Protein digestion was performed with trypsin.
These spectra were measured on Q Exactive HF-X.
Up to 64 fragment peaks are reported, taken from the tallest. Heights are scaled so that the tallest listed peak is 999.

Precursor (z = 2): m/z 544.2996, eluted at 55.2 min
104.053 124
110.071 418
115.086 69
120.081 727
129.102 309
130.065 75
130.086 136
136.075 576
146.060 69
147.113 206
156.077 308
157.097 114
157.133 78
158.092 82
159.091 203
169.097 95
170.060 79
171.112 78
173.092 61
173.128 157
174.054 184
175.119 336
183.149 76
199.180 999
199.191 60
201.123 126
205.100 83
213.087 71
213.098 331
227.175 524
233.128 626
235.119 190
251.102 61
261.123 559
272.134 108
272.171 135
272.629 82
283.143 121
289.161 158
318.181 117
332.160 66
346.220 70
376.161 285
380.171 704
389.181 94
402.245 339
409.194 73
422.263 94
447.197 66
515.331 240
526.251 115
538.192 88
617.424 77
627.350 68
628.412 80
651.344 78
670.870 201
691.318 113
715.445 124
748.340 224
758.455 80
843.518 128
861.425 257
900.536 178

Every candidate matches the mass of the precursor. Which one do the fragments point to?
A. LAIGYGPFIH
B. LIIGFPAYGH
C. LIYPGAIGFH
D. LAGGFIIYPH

Selected: B, LIIGFPAYGH. Per candidate, the matched b and y ions number 1 for A, 9 for B, 3 for C and 1 for D.

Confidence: confident
Peak assignments:
a2+: 199.180
imm(F): 120.081
imm(Y): 136.075
b2+: 227.175
imm(H): 110.071
y2+: 213.098
y1+: 156.077
y3+: 376.161
y8+: 861.425
y7+: 748.340
internal IGF: 318.181
y6+: 691.318
internal PAYG: 389.181
y5++: 272.629
y4+: 447.197
internal PAY: 332.160